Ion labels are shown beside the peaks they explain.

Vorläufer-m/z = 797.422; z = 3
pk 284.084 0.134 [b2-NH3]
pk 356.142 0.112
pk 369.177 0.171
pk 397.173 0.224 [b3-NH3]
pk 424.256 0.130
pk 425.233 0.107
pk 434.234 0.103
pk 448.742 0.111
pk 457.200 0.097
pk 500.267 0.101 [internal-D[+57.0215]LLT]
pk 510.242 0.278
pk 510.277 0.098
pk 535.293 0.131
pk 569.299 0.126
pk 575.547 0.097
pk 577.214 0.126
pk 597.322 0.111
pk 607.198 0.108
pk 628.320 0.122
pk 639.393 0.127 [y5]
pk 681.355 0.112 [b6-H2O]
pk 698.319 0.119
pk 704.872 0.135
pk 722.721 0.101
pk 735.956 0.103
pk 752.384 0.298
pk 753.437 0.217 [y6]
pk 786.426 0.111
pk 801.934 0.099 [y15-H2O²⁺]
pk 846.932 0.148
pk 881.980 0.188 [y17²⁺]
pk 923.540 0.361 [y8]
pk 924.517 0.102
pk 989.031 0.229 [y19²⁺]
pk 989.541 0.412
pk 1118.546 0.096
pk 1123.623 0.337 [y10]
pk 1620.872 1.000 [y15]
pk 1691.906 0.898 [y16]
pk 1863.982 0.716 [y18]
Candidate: QD[+57.0215]LLTAAPASEIAEGLNLHTIR (confidence 0.20); or [+57.0215]-QDLLTAAPASEIAEGLNLHTIR (confidence 0.10)
The peaks do not settle the modification site.

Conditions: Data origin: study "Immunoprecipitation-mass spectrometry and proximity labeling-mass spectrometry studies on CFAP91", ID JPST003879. Species of origin: Mus musculus. Sample conditions: method: nanoLC-MS/MS, timsTOF Pro. Cleaved with trypsin.